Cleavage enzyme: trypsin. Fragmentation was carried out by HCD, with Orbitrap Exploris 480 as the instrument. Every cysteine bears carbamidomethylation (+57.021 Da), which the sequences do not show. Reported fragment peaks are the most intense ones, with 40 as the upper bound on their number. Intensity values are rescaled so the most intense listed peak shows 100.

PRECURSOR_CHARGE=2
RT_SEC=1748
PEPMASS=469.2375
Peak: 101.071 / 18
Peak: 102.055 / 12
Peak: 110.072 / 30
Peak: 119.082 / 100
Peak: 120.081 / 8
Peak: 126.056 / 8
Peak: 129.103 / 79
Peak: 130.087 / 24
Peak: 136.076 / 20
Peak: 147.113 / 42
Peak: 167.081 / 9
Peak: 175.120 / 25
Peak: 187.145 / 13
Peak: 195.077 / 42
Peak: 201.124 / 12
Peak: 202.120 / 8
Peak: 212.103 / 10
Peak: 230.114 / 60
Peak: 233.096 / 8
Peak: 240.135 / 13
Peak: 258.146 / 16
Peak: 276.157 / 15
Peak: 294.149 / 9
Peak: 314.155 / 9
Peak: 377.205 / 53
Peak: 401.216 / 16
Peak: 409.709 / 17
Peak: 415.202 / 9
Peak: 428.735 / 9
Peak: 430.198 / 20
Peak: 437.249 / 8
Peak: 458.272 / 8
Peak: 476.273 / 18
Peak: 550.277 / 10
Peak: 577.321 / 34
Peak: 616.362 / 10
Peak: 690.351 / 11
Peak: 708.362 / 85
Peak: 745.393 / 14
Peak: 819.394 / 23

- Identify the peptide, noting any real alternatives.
  1. TQMTVTEK | almost certain

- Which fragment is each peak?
  147.113: y(1)
276.157: y(2)
377.205: y(3)
476.273: y(4)
577.321: y(5)
708.362: y(6)
230.114: b(2)
129.103: y(1)-H2O
130.087: y(1)-NH3
258.146: y(2)-H2O
690.351: y(6)-H2O
819.394: y(7)-NH3
409.709: y(7)-H2O 2+
212.103: b(2)-H2O
202.120: a(2)
201.124: int(TV)
233.096: int(MT)
101.071: imm Q
102.055: imm E

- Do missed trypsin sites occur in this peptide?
  It has none.

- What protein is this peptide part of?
  Microtubule-actin cross-linking factor 1 (A0A8R2R6I4), residues 3393 to 3400 (other genes whose proteins hold it: 25).

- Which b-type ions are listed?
  b2.

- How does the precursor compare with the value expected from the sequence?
  Against the calculated m/z of 469.2366, the error is +1.9 ppm.